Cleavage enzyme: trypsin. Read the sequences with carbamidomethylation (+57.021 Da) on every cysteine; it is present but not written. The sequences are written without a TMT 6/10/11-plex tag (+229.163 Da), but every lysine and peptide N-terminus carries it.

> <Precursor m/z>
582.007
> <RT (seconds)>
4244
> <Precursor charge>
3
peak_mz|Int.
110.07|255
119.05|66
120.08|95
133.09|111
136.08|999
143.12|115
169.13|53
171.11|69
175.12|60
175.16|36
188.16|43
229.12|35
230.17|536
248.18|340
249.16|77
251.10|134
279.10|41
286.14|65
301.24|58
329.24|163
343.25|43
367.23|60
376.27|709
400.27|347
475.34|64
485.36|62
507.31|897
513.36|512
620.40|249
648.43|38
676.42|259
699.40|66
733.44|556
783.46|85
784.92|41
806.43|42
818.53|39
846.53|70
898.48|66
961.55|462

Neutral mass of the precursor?
A neutral mass of 1742.999 Da follows from (m/z − 1.00728) × 3.

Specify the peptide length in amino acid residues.
Its length is 11 residues.

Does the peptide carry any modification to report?
The answer is no.

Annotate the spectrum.
376.27 [y1], 507.31 [y2], 620.40 [y3], 783.46 [y4], 329.24 [b1], 400.27 [b2], 513.36 [b3], 676.42 [b4], 733.44 [b5], 846.53 [b6], 961.55 [b7], 301.24 [a1], 485.36 [a3], 648.43 [a4], 818.53 [a6], 143.12 [internal-GI-28], 171.11 [internal-GI], 229.12 [internal-ID], 251.10 [internal-DY-28], 279.10 [internal-DY], 286.14 [internal-GID], 136.08 [imm Y], 230.17 [cleaved tag]

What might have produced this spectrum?
VALYGIDYLMK
Est. probability: 0.99

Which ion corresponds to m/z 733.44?
m/z 733.44 is identified as b5, representing the first 5 residues (VALYG), charge 1+.

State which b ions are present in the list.
b1, b2, b3, b4, b5, b6 and b7.